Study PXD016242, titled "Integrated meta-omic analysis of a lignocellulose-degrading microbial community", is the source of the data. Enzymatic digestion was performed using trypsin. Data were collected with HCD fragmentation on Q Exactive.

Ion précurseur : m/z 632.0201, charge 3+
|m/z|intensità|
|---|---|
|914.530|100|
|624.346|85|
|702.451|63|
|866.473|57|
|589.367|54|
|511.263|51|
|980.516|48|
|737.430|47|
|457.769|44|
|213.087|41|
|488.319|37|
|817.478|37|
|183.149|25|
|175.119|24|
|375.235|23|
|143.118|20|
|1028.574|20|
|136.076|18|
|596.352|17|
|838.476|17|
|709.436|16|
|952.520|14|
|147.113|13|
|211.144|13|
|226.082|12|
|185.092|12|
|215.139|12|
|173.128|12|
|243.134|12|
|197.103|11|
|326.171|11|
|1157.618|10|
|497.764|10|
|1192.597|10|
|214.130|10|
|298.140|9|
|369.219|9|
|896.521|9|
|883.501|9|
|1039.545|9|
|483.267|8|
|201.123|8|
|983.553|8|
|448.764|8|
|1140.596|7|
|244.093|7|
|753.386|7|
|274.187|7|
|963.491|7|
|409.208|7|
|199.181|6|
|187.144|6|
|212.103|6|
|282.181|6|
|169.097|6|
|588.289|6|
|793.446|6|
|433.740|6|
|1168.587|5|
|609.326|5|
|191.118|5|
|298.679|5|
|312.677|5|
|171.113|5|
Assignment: GRPAEILENPDLTLTVR
Confidence: possible, 50%
Not ruled out: GRPAEIIENPDLTLTVR (possible, 50%)
I/L variants: identical fragment masses.
Neutral mass: 1893.038 Da
Peak labels, assuming the first:
175.12  y1
274.19  y2
375.24  y3
488.32  y4
589.37  y5
702.45  y6
817.48  y7
914.53  y8
457.77  y8++
1028.57  y9
1157.62  y10
214.13  b2
511.26  b5
624.35  b6
312.68  b6++
737.43  b7
369.22  b7++
866.47  b8
433.74  b8++
980.52  b9
1192.60  b11
896.52  y8-H2O
448.76  y8-H2O++
1140.60  y10-NH3
197.10  b2-NH3
963.49  b9-NH3
588.29  b11-NH3++
483.27  a5
596.35  a6
709.44  a7
838.48  a8
952.52  a9
169.10  internal PA
173.13  internal TV-CO
185.09  internal PD-CO
187.14  internal LT-CO
201.12  internal TV
212.10  internal NP
213.09  internal PD
215.14  internal LT
226.08  internal EN-H2O
243.13  internal EI
244.09  internal EN
298.14  internal PAE
326.17  internal PDL